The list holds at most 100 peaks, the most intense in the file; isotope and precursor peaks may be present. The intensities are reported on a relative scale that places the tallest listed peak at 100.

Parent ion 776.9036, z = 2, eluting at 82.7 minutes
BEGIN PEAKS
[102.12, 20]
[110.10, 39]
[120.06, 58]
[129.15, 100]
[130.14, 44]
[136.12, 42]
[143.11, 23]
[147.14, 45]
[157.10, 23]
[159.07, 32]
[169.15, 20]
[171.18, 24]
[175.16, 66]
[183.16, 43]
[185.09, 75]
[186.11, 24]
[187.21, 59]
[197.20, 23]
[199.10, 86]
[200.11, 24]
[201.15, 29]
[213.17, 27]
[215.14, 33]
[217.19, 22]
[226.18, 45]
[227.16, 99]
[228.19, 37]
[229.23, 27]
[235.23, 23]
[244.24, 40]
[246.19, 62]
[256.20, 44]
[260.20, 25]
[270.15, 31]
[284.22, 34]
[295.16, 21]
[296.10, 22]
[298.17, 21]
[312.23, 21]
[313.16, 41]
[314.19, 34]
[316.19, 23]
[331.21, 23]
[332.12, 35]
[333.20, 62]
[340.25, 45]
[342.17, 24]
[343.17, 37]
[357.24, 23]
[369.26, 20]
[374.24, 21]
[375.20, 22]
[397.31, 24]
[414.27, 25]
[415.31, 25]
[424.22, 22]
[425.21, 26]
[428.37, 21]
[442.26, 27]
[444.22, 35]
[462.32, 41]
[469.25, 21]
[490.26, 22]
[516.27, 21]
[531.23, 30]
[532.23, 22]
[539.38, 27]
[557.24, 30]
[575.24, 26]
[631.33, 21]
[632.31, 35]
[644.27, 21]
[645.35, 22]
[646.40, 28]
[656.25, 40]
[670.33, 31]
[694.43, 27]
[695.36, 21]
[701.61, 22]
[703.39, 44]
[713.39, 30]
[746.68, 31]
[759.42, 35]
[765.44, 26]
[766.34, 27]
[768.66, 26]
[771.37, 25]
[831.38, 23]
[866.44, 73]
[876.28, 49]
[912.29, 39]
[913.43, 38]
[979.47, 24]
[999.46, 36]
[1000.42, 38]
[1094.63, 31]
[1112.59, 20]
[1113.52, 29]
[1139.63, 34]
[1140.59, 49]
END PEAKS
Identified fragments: 175.16 = y1; 246.19 = y2; 531.23 = y5; 694.43 = y6; 765.44 = y7; 912.29 = y8; 999.46 = y9; 1112.59 = y10; 215.14 = b2; 312.23 = b3; 157.10 = y1-18; 197.20 = b2-18; 187.21 = a2; 284.22 = a3; 120.06 = F immonium; 136.12 = Y immonium
Interpretation: TLPELSFAYLGDAR - very strong
Mods: none; Calculated monoisotopic mass: 1551.7933 Da; Precursor mass error: -0.4 ppm; Explained intensity: 18%; Cleavages seen: 10 of 13; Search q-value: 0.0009; Residues whose order the peaks leave open: T1-L2, L10-D12

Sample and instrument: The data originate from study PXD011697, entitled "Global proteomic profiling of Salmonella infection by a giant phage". Conditions of this sample: organism: Salmonella enterica serovar Typhimurium; material: cells; medium: M9CA medium with glucose. The proteins had been digested by trypsin. Tandem mass spectra were obtained on Orbitrap Fusion Lumos. Fragments were measured at unit resolution, so match them within 0.5 m/z.